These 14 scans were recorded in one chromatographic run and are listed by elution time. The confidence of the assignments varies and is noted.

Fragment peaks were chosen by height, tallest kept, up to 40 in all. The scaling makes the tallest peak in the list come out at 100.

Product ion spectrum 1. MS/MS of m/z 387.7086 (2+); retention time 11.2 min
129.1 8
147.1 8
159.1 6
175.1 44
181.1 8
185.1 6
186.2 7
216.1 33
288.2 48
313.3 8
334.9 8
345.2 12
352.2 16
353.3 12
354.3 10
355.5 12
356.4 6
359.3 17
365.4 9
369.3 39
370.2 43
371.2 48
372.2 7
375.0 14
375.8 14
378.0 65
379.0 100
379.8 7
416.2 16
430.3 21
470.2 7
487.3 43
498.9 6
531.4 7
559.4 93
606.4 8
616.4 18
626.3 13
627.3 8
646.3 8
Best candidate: SQEAALR, 0.80 or other, 0.20
Peak annotations:
129.1 8 ?
147.1 8 ?
159.1 6 ?
175.1 44 y1+
181.1 8 ?
185.1 6 ?
186.2 7 ?
216.1 33 b2+
288.2 48 y2+
313.3 8 ?
334.9 8 ?
345.2 12 b3+
352.2 16 ?
353.3 12 ?
354.3 10 ?
355.5 12 ?
356.4 6 ?
359.3 17 y3+
365.4 9 ?
369.3 39 ?
370.2 43 ?
371.2 48 ?
372.2 7 ?
375.0 14 ?
375.8 14 ?
378.0 65 ?
379.0 100 p-H2O++
379.8 7 ?
416.2 16 b4+
430.3 21 y4+
470.2 7 b5-NH3+
487.3 43 b5+
498.9 6 ?
531.4 7 ?
559.4 93 y5+
606.4 8 ?
616.4 18 ?
626.3 13 ?
627.3 8 ?
646.3 8 ?

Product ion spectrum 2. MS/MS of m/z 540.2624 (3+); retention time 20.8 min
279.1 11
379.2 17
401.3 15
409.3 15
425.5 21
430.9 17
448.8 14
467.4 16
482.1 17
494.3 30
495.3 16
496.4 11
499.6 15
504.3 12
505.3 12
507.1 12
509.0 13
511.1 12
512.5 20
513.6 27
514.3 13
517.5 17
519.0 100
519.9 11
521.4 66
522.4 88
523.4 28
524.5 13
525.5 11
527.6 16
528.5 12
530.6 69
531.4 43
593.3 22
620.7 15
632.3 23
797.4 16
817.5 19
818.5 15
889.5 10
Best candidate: RM(ox)QGSLEAHVN(deam)GFR, 0.60 or other, 0.40
Peak annotations:
279.1 11 ?
379.2 17 y3+
401.3 15 ?
409.3 15 ?
425.5 21 ?
430.9 17 ?
448.8 14 ?
467.4 16 ?
482.1 17 ?
494.3 30 y4+
495.3 16 ?
496.4 11 ?
499.6 15 ?
504.3 12 ?
505.3 12 ?
507.1 12 ?
509.0 13 ?
511.1 12 ?
512.5 20 ?
513.6 27 ?
514.3 13 ?
517.5 17 ?
519.0 100 ?
519.9 11 ?
521.4 66 ?
522.4 88 y9++
523.4 28 ?
524.5 13 ?
525.5 11 ?
527.6 16 ?
528.5 12 ?
530.6 69 ?
531.4 43 ?
593.3 22 y5+
620.7 15 b11++
632.3 23 ?
797.4 16 ?
817.5 19 ?
818.5 15 ?
889.5 10 b8+

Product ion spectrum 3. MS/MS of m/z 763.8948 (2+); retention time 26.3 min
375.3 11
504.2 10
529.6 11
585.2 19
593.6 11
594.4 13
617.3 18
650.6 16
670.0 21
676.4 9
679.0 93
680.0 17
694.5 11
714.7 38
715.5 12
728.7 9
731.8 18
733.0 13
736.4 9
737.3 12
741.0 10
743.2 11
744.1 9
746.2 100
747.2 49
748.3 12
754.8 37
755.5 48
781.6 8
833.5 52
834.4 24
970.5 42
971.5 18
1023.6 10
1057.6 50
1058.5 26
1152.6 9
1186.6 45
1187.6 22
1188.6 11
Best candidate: VAGIESHSELQ(deam)ISR, 0.99
Mods: deamidation on Q11 | Chemical formula: C64H107N19O24 | Precursor error: +0.9 ppm | Protein: Nuclear mitotic apparatus protein 1 (NUMA1, Q14980) | Location: 856-869 | Stretches of unproven order: S8-E9, I12-R14
Peak annotations:
375.3 11 y3+
504.2 10 y4+
529.6 11 y9++
585.2 19 ?
593.6 11 ?
594.4 13 ?
617.3 18 y5+
650.6 16 y11++
670.0 21 y12-H2O++
676.4 9 b7-H2O+
679.0 93 y12++
680.0 17 ?
694.5 11 b7+
714.7 38 y13++
715.5 12 ?
728.7 9 ?
731.8 18 ?
733.0 13 ?
736.4 9 ?
737.3 12 ?
741.0 10 ?
743.2 11 ?
744.1 9 ?
746.2 100 ?
747.2 49 ?
748.3 12 ?
754.8 37 p-H2O++
755.5 48 ?
781.6 8 ?
833.5 52 y7+
834.4 24 y7+ isotope
970.5 42 y8+
971.5 18 y8+ isotope
1023.6 10 b10+
1057.6 50 y9+
1058.5 26 y9+ isotope
1152.6 9 b11+
1186.6 45 y10+
1187.6 22 y10+ isotope
1188.6 11 ?

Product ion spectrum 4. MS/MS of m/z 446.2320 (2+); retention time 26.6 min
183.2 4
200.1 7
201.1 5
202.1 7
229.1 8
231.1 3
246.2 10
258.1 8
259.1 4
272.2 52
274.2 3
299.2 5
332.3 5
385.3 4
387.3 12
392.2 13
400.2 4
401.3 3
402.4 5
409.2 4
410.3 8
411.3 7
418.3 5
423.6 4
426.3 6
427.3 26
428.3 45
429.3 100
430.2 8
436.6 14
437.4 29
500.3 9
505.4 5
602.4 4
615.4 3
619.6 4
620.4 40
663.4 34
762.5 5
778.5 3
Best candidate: LN(deam)YLDPR, 0.99
Mods: deamidation on N2 | Chemical formula: C40H62N10O13 | Precursor error: -0.4 ppm | Stretches of unproven order: P6-R7
Peak annotations:
183.2 4 ?
200.1 7 ?
201.1 5 ?
202.1 7 ?
229.1 8 b2+
231.1 3 ?
246.2 10 ?
258.1 8 ?
259.1 4 ?
272.2 52 y2+
274.2 3 ?
299.2 5 ?
332.3 5 y5++
385.3 4 ?
387.3 12 y3+
392.2 13 b3+
400.2 4 ?
401.3 3 ?
402.4 5 ?
409.2 4 ?
410.3 8 ?
411.3 7 ?
418.3 5 ?
423.6 4 ?
426.3 6 ?
427.3 26 ?
428.3 45 ?
429.3 100 ?
430.2 8 ?
436.6 14 ?
437.4 29 p-H2O++
500.3 9 y4+
505.4 5 b4+
602.4 4 b5-H2O+
615.4 3 ?
619.6 4 ?
620.4 40 b5+
663.4 34 y5+
762.5 5 ?
778.5 3 y6+

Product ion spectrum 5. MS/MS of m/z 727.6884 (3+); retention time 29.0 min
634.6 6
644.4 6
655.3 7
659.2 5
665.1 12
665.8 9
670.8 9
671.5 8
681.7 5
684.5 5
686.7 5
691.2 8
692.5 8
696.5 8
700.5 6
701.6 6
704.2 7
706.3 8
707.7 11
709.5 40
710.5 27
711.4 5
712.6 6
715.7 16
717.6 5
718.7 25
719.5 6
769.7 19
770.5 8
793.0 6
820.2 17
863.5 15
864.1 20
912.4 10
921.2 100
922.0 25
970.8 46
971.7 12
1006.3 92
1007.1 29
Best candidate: AVAVDSTGTYM(ox)ATSGLDHQLK, 0.40 or other, 0.60
Peak annotations:
634.6 6 ?
644.4 6 b7+
655.3 7 ?
659.2 5 ?
665.1 12 ?
665.8 9 ?
670.8 9 ?
671.5 8 ?
681.7 5 ?
684.5 5 ?
686.7 5 ?
691.2 8 ?
692.5 8 ?
696.5 8 ?
700.5 6 ?
701.6 6 ?
704.2 7 ?
706.3 8 ?
707.7 11 ?
709.5 40 ?
710.5 27 ?
711.4 5 ?
712.6 6 ?
715.7 16 ?
717.6 5 ?
718.7 25 ?
719.5 6 ?
769.7 19 y14++
770.5 8 ?
793.0 6 ?
820.2 17 y15++ or b17-H2O++
863.5 15 y16++
864.1 20 ?
912.4 10 ?
921.2 100 y17++
922.0 25 ?
970.8 46 y18++
971.7 12 ?
1006.3 92 y19++
1007.1 29 ?

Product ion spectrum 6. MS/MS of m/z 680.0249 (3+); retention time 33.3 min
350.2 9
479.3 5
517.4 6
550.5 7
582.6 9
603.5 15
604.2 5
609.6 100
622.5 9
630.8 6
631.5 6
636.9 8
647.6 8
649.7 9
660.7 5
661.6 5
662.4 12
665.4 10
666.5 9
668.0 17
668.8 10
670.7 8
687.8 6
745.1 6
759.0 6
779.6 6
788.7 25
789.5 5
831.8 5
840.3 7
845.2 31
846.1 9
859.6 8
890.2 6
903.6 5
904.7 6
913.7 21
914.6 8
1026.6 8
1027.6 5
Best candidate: VIHLSN(deam)LPHSGYSDSAVLK, 0.90
Mods: deamidation on N6 | Chemical formula: C91H144N24O29 | Precursor error: -0.1 ppm | Protein: Matrin-3 (MATR3, P43243) | Location: 497-515 | Stretches of unproven order: V1-I2, S10-Y12, S13-D14, S15-V17, L18-K19
Peak annotations:
350.2 9 b3+
479.3 5 ?
517.4 6 y5+
550.5 7 ?
582.6 9 y11++
603.5 15 ?
604.2 5 ?
609.6 100 y17+++
622.5 9 ?
630.8 6 y12++
631.5 6 ?
636.9 8 ?
647.6 8 ?
649.7 9 ?
660.7 5 b12++
661.6 5 ?
662.4 12 ?
665.4 10 b6+
666.5 9 ?
668.0 17 ?
668.8 10 ?
670.7 8 ?
687.8 6 ?
745.1 6 y14++
759.0 6 ?
779.6 6 y15-H2O++
788.7 25 y15++
789.5 5 ?
831.8 5 ?
840.3 7 ?
845.2 31 y16++
846.1 9 ?
859.6 8 ?
890.2 6 b17++
903.6 5 ?
904.7 6 ?
913.7 21 y17++
914.6 8 ?
1026.6 8 y10+
1027.6 5 y10+ isotope

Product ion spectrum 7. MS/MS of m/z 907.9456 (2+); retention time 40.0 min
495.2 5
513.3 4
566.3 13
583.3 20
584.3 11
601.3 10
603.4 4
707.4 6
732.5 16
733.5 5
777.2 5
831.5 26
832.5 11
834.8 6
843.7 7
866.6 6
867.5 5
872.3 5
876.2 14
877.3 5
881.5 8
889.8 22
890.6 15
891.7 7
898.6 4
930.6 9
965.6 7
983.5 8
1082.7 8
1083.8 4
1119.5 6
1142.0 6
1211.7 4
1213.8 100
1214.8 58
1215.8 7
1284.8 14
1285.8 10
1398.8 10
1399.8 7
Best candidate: AGTGENAPWVVEDELVK isolated at M+1, 0.80 or other, 0.20
Peak annotations:
495.2 5 ?
513.3 4 b6-NH3+
566.3 13 ?
583.3 20 b7-H2O+
584.3 11 ?
601.3 10 b7+
603.4 4 y5+
707.4 6 ?
732.5 16 y6+
733.5 5 y6+ isotope
777.2 5 ?
831.5 26 y7+
832.5 11 y7+ isotope
834.8 6 ?
843.7 7 y15++
866.6 6 ?
867.5 5 ?
872.3 5 ?
876.2 14 ?
877.3 5 ?
881.5 8 ?
889.8 22 ?
890.6 15 ?
891.7 7 ?
898.6 4 p-H2O++
930.6 9 y8+
965.6 7 b10-H2O+
983.5 8 b10+
1082.7 8 b11+
1083.8 4 b11+ isotope
1119.5 6 ?
1142.0 6 ?
1211.7 4 b12+
1213.8 100 y10+
1214.8 58 y10+ isotope
1215.8 7 ?
1284.8 14 y11+
1285.8 10 y11+ isotope
1398.8 10 y12+
1399.8 7 y12+ isotope

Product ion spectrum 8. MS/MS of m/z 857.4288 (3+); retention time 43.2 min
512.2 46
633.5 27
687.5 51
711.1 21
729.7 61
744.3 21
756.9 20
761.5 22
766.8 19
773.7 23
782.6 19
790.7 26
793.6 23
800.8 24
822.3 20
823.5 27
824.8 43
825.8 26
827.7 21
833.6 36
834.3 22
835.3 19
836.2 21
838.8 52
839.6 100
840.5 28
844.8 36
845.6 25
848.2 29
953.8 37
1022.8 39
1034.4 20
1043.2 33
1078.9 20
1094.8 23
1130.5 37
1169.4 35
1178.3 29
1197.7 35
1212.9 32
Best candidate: NTPSPDVTLGTNPGTEDIQFPIQ(deam)K, 0.60 or NTPSPDVTLGTNPGTEDIQ(deam)FPIQK, 0.10 or other, 0.30
Localization is not certain.
Peak annotations for the leading candidate:
512.2 46 ?
633.5 27 y5+
687.5 51 y12++
711.1 21 b7+
729.7 61 ?
744.3 21 y13++ or y6-NH3+
756.9 20 ?
761.5 22 y6+
766.8 19 ?
773.7 23 ?
782.6 19 b16-H2O++
790.7 26 ?
793.6 23 ?
800.8 24 ?
822.3 20 ?
823.5 27 y15++
824.8 43 ?
825.8 26 ?
827.7 21 ?
833.6 36 ?
834.3 22 ?
835.3 19 ?
836.2 21 ?
838.8 52 ?
839.6 100 ?
840.5 28 ?
844.8 36 ?
845.6 25 ?
848.2 29 ?
953.8 37 ?
1022.8 39 ?
1034.4 20 ?
1043.2 33 b20++
1078.9 20 ?
1094.8 23 ?
1130.5 37 ?
1169.4 35 ?
1178.3 29 y22++
1197.7 35 b12+
1212.9 32 b23++

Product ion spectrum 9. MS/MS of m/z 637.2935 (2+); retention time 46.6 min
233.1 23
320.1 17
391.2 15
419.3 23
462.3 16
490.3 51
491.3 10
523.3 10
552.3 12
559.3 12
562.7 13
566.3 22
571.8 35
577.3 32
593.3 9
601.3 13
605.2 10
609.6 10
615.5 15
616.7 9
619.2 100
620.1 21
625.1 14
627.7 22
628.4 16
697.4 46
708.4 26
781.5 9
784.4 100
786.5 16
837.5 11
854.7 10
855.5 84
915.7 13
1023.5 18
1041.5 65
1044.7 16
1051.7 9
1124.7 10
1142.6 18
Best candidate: GFDVASMM(ox)SVTL, 0.99
Mods: oxidation on M8 | Chemical formula: C54H88N12O19S2 | Precursor error: -0.4 ppm | Protein: Dihydrolipoyllysine-residue acetyltransferase component of pyruvate dehydrogenase complex, mitochondrial (DLAT, P10515) | Location: 605-616 | Cleavage: one end was not made by the enzyme | Stretches of unproven order: G1-D3, M8-V10
Peak annotations:
233.1 23 y2+
320.1 17 b3+
391.2 15 a4+
419.3 23 y4+ or b4+
462.3 16 a5+
490.3 51 b5+
491.3 10 b5+ isotope
523.3 10 ?
552.3 12 ?
559.3 12 b6-H2O+
562.7 13 ?
566.3 22 y5+
571.8 35 ?
577.3 32 b6+
593.3 9 ?
601.3 13 ?
605.2 10 ?
609.6 10 ?
615.5 15 ?
616.7 9 ?
619.2 100 ?
620.1 21 ?
625.1 14 ?
627.7 22 ?
628.4 16 p-H2O++
697.4 46 y6+
708.4 26 b7+
781.5 9 ?
784.4 100 y7+
786.5 16 ?
837.5 11 y8-H2O+ or b8-H2O+
854.7 10 ?
855.5 84 y8+
915.7 13 ?
1023.5 18 b10-H2O+
1041.5 65 b10+
1044.7 16 ?
1051.7 9 ?
1124.7 10 ?
1142.6 18 b11+

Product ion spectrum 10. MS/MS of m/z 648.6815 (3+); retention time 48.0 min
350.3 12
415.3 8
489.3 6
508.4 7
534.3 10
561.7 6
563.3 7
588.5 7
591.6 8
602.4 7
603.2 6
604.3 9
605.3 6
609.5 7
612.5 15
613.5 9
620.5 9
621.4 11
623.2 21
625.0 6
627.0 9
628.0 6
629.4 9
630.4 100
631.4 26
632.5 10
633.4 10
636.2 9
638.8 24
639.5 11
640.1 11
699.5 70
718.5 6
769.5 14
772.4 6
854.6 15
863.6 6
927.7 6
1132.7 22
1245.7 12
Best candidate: M(ox)APVPTGVFTDIPISNIR, 0.98
Mods: oxidation on M1 | Chemical formula: C87H142N22O26S | Precursor error: +2.1 ppm | Protein: Dihydrolipoyllysine-residue acetyltransferase component of pyruvate dehydrogenase complex, mitochondrial (DLAT, P10515) | Location: 412-429 | Cleavage: one end was not made by the enzyme | Stretches of unproven order: M1-A2, P3-V4, P5-V8, F9-T10, S15-R18
Peak annotations:
350.3 12 y6++
415.3 8 b4+
489.3 6 y4+
508.4 7 ?
534.3 10 ?
561.7 6 ?
563.3 7 ?
588.5 7 y10++
591.6 8 ?
602.4 7 y5+
603.2 6 ?
604.3 9 ?
605.3 6 ?
609.5 7 ?
612.5 15 ?
613.5 9 ?
620.5 9 ?
621.4 11 ?
623.2 21 b12++
625.0 6 ?
627.0 9 ?
628.0 6 ?
629.4 9 ?
630.4 100 ?
631.4 26 ?
632.5 10 ?
633.4 10 ?
636.2 9 ?
638.8 24 ?
639.5 11 ?
640.1 11 ?
699.5 70 y6+
718.5 6 ?
769.5 14 b8+
772.4 6 ?
854.6 15 y16-H2O++
863.6 6 y16++
927.7 6 y8+
1132.7 22 b11+
1245.7 12 b12+

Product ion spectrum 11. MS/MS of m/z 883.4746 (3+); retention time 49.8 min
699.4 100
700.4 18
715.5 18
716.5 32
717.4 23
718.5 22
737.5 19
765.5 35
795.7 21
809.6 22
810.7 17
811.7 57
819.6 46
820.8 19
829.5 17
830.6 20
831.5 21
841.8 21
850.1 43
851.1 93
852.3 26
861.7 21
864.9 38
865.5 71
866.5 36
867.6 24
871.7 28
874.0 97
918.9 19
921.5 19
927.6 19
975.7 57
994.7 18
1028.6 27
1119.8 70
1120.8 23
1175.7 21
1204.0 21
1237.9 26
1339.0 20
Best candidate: VVPPTGPGM(ox)APVPTGVFTDIPISNIR, 0.75 or VVPPTGP(ox)GMAPVPTGVFTDIPISNIR, 0.10 or other, 0.15
Localization is not certain.
Protein: Dihydrolipoyllysine-residue acetyltransferase component of pyruvate dehydrogenase complex, mitochondrial (DLAT, P10515) | Location: 404-429
Peak annotations for the leading candidate:
699.4 100 y6+
700.4 18 y6+ isotope
715.5 18 ?
716.5 32 ?
717.4 23 ?
718.5 22 ?
737.5 19 b16++
765.5 35 y14++
795.7 21 ?
809.6 22 ?
810.7 17 ?
811.7 57 ?
819.6 46 ?
820.8 19 ?
829.5 17 ?
830.6 20 ?
831.5 21 ?
841.8 21 ?
850.1 43 ?
851.1 93 ?
852.3 26 ?
861.7 21 b18++
864.9 38 ?
865.5 71 ?
866.5 36 ?
867.6 24 ?
871.7 28 ?
874.0 97 ?
918.9 19 b19++
921.5 19 ?
927.6 19 y8+
975.7 57 b20++
994.7 18 ?
1028.6 27 y9+
1119.8 70 b12+ or y22-H2O++
1120.8 23 ?
1175.7 21 y10+
1204.0 21 ?
1237.9 26 b25++
1339.0 20 ?

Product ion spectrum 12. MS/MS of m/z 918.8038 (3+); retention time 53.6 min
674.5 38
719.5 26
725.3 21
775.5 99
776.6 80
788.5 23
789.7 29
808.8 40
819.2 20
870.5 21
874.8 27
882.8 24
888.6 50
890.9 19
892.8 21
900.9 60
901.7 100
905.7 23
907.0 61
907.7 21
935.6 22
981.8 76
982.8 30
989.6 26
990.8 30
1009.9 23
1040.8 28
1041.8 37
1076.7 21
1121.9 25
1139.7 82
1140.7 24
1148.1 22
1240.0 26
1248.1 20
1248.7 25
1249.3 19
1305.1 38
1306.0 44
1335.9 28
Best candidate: IFTDLQ(deam)SEGFPVIETSTLTEEGVIK, 0.75 or other, 0.25
Peak annotations:
674.5 38 y6+
719.5 26 b6+
725.3 21 b13++
775.5 99 y7+
776.6 80 ?
788.5 23 b7-H2O+
789.7 29 b14++
808.8 40 y15++
819.2 20 ?
870.5 21 ?
874.8 27 ?
882.8 24 ?
888.6 50 y8+
890.9 19 ?
892.8 21 ?
900.9 60 ?
901.7 100 ?
905.7 23 ?
907.0 61 ?
907.7 21 ?
935.6 22 b8+
981.8 76 b18-H2O++
982.8 30 ?
989.6 26 y9+
990.8 30 b18++
1009.9 23 ?
1040.8 28 ?
1041.8 37 ?
1076.7 21 y10+
1121.9 25 ?
1139.7 82 y21++ or b10+
1140.7 24 ?
1148.1 22 ?
1240.0 26 ?
1248.1 20 y23++ or b23++
1248.7 25 ?
1249.3 19 ?
1305.1 38 b24++
1306.0 44 ?
1335.9 28 b12+

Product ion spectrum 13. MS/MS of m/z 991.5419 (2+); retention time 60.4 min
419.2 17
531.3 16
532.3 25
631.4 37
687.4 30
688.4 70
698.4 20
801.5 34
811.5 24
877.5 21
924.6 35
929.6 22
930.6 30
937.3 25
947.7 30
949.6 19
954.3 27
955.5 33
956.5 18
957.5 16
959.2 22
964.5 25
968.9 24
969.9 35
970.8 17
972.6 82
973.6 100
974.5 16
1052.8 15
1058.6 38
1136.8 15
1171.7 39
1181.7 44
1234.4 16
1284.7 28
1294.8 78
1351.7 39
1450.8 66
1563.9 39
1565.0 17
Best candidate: AVDEAVILLQEIGVLDQ(deam)R, 0.95
Mods: deamidation on Q17 | Chemical formula: C87H148N22O30 | Precursor error: -2.0 ppm | Protein: ATP-dependent RNA helicase DHX30 (DHX30, Q7L2E3) | Location: 847-864 | Stretches of unproven order: A1-I7, D16-R18
Peak annotations:
419.2 17 y3+
531.3 16 ?
532.3 25 y4+
631.4 37 y5+
687.4 30 ?
688.4 70 y6+
698.4 20 b7+
801.5 34 y7+
811.5 24 b8+
877.5 21 ?
924.6 35 b9+
929.6 22 ?
930.6 30 y8+
937.3 25 ?
947.7 30 ?
949.6 19 ?
954.3 27 ?
955.5 33 ?
956.5 18 ?
957.5 16 ?
959.2 22 ?
964.5 25 ?
968.9 24 ?
969.9 35 ?
970.8 17 ?
972.6 82 ?
973.6 100 ?
974.5 16 ?
1052.8 15 ?
1058.6 38 y9+
1136.8 15 ?
1171.7 39 y10+
1181.7 44 b11+
1234.4 16 ?
1284.7 28 y11+
1294.8 78 b12+
1351.7 39 b13+
1450.8 66 b14+
1563.9 39 b15+
1565.0 17 b15+ isotope

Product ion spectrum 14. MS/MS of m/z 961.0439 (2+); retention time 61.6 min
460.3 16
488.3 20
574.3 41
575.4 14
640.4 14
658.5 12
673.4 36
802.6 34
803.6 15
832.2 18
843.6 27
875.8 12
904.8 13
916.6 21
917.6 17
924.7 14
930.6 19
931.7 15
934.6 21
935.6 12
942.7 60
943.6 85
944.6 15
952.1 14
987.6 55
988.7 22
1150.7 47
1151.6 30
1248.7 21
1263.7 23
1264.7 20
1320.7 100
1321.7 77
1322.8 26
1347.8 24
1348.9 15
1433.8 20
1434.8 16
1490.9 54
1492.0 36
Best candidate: IGFLGLGLM(diox)GSGIVSNLLK, 0.90
Mods: dioxidation on M9 | Chemical formula: C87H149N21O25S | Precursor error: -1.1 ppm | Protein: Cytokine-like nuclear factor N-PAC (GLYR1, Q49A26) | Location: 270-288 | Stretches of unproven order: G2-F3, G12-I13, S15-K19
Peak annotations:
460.3 16 a5+
488.3 20 b5+
574.3 41 y5+
575.4 14 y5+ isotope
640.4 14 b7-H2O+
658.5 12 b7+
673.4 36 y6+
802.6 34 y16++
803.6 15 ?
832.2 18 ?
843.6 27 y8+
875.8 12 ?
904.8 13 y18++
916.6 21 b9-H2O+
917.6 17 ?
924.7 14 ?
930.6 19 y9+
931.7 15 ?
934.6 21 b9+
935.6 12 b9+ isotope
942.7 60 ?
943.6 85 ?
944.6 15 ?
952.1 14 p-H2O++
987.6 55 y10+
988.7 22 y10+ isotope
1150.7 47 y11+
1151.6 30 y11+ isotope
1248.7 21 b13+
1263.7 23 y12+
1264.7 20 y12+ isotope
1320.7 100 y13+
1321.7 77 y13+ isotope
1322.8 26 ?
1347.8 24 b14+
1348.9 15 b14+ isotope
1433.8 20 y14+
1434.8 16 ?
1490.9 54 y15+
1492.0 36 y15+ isotope

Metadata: The sample was prepared from Homo sapiens. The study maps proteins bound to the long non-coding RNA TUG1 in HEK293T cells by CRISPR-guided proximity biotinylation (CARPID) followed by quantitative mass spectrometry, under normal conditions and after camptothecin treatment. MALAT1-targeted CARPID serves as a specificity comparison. CARPID: dCasRx-guided biotin ligase labelling of lncRNA-proximal proteins in HEK293T cells, streptavidin enrichment of biotinylated proteins, digestion and quantitative LC-MS/MS. Experimental condition: strain: HEK293T; material: cells; treatment: bait: MALAT1-targeting guide RNA; method: CARPID proximity labelling, LC-MS/MS. Digestion enzyme: trypsin. Expect fragment mass errors of up to 0.5 m/z.